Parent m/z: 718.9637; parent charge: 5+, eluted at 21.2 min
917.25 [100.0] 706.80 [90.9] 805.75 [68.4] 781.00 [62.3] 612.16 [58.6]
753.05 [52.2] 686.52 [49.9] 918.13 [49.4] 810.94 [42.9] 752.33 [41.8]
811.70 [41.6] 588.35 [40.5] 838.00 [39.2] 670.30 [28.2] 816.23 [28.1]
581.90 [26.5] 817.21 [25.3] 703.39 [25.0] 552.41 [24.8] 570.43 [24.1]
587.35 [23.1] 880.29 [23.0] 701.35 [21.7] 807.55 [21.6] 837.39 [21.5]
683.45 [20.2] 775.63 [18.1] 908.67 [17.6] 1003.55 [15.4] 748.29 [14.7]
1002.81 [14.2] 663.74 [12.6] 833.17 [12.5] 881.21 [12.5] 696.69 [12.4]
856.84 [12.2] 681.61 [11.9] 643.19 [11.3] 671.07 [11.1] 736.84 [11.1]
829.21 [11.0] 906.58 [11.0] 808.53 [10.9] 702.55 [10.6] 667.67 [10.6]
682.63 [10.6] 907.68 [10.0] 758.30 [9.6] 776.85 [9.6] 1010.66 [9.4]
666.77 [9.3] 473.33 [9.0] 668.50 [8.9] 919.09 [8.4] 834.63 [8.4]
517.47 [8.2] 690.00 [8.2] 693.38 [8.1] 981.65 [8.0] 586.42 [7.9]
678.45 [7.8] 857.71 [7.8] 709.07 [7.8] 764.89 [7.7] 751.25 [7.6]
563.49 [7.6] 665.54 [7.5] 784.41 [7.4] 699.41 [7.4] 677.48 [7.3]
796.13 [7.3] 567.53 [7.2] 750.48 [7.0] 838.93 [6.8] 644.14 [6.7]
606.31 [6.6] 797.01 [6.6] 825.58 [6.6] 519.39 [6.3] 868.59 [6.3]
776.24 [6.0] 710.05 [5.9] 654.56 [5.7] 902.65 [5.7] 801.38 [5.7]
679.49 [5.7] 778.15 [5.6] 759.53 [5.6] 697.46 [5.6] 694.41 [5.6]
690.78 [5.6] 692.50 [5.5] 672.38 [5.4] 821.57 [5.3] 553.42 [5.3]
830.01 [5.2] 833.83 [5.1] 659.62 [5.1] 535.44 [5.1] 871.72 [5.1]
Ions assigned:
563.49: y4
678.45: y5 +D
807.55: y6 +E
906.58: y7 +V
917.25: y16++
810.94: y21+++
473.33: b4
586.42: b5 +L
683.45: b6 +P
686.52: b12++
880.29: b15++ +QMK
808.53: y6 M+1
Candidates:
1. NMKVLPGM[Oxidation]HHPIQMKPADSEKNNAVEDRKLF | favoured
2. NMKVLPGMHHPIQM[Oxidation]KPADSEKNNAVEDRKLF | outside chance
3. NM[Oxidation]KVLPGMHHPIQMKPADSEKNNAVEDRKLF | outside chance
Species: Homo sapiens
Precursor neutral mass: 3589.782 Da

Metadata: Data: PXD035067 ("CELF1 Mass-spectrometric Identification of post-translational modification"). Sample: Homo sapiens. The study asks how phosphorylation controls the stability of the RNA-binding protein CELF1 during epithelial-to-mesenchymal transition of breast epithelial cells. GFP-tagged CELF1 was expressed in MCF-10A cells treated with TGF-beta and the proteasome inhibitor MG-132, pulled down with GFP-trap, gel-purified and digested separately with trypsin or chymotrypsin to map post-translational modification sites. Recorded for this sample: strain: MCF-10A; material: cells, GFP-CELF1 immunoprecipitate gel band; genotype: overexpression of GFP-tagged wild-type CELF1; extract: chymotrypsin digest. Digestion enzyme: chymotrypsin. Fragmentation was carried out by CID, with Orbitrap Fusion Lumos as the instrument. Fragment tolerance: 0.5 m/z.